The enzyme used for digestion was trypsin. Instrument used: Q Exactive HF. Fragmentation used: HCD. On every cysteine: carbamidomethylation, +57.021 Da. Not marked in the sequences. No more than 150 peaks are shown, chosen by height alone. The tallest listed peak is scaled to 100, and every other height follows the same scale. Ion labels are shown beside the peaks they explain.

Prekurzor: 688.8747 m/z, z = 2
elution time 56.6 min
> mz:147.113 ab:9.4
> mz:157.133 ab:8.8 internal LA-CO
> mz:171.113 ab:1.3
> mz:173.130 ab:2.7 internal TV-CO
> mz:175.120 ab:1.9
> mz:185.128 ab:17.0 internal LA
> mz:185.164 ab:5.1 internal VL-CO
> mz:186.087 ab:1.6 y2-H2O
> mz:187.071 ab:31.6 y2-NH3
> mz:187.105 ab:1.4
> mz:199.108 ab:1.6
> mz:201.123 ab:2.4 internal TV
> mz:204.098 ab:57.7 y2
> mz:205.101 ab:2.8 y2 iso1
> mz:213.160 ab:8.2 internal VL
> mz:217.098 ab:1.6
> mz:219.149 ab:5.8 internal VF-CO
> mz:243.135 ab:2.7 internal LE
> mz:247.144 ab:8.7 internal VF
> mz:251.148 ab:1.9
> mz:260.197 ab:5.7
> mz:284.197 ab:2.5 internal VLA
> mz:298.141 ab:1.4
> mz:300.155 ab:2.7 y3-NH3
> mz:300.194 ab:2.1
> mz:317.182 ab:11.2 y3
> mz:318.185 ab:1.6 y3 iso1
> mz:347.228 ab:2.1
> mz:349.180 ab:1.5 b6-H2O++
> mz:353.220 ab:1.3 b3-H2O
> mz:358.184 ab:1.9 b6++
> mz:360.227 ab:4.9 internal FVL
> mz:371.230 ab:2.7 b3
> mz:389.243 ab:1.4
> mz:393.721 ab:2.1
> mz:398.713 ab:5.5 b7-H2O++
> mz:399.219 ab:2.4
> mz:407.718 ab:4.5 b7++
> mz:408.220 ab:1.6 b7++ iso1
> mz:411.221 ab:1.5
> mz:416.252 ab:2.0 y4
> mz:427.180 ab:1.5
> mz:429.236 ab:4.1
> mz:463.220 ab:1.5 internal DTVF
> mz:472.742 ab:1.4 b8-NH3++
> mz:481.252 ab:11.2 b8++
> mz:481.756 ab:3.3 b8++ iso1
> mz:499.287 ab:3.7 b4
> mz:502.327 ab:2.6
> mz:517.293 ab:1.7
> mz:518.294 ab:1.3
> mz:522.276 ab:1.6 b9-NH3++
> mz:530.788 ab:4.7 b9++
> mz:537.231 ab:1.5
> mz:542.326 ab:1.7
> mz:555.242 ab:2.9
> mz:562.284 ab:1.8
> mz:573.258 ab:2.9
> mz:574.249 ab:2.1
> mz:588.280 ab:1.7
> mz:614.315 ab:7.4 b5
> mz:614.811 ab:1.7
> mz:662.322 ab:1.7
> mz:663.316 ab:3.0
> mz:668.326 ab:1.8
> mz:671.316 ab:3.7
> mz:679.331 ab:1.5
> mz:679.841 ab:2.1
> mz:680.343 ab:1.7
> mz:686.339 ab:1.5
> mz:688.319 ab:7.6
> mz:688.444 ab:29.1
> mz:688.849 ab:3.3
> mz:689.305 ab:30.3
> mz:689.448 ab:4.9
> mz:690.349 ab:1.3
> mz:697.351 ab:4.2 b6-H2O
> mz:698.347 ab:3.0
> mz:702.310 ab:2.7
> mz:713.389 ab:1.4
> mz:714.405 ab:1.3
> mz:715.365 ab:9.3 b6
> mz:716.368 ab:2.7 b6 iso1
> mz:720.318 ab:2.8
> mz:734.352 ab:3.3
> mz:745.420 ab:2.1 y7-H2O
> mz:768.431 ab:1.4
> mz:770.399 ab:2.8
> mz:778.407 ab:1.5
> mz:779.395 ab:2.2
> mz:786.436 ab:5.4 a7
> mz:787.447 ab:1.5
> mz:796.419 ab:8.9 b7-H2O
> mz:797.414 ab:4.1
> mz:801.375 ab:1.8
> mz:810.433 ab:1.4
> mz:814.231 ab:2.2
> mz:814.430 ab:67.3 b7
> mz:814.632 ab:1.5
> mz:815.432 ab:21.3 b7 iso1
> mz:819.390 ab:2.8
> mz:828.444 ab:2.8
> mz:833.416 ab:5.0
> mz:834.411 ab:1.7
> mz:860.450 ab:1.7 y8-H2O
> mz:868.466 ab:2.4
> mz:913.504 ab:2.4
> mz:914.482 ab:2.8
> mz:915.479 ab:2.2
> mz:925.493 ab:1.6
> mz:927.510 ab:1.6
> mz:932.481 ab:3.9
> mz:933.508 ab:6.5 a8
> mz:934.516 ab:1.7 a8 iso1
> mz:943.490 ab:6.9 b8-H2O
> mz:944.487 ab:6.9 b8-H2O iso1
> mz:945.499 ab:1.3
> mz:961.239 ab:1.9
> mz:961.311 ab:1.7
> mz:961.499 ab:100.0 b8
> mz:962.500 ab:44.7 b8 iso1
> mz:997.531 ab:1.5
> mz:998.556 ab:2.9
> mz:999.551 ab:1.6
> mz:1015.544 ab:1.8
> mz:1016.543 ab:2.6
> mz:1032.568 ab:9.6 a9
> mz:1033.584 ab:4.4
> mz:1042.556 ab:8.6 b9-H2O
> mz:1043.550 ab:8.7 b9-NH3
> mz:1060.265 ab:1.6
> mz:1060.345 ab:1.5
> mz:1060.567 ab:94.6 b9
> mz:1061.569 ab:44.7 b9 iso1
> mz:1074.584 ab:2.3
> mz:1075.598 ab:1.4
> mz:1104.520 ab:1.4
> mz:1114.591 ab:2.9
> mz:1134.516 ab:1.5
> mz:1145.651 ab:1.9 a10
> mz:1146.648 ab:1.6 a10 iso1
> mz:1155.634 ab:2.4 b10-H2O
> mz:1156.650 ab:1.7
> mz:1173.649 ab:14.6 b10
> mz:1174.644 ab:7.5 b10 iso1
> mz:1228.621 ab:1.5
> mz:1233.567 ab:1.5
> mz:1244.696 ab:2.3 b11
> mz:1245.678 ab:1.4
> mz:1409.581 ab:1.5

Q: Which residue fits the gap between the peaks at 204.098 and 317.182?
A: Measured gap 113.084 versus residue mass 113.084: a match to leucine or isoleucine (L/I).

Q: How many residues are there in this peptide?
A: Peptide length = 12 residues.

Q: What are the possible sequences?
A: KLEQDTVFVLAN
Confidence: confident, 99%

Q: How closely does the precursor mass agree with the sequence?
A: Taking 688.8746 as the calculated m/z, the error equals +0.1 ppm.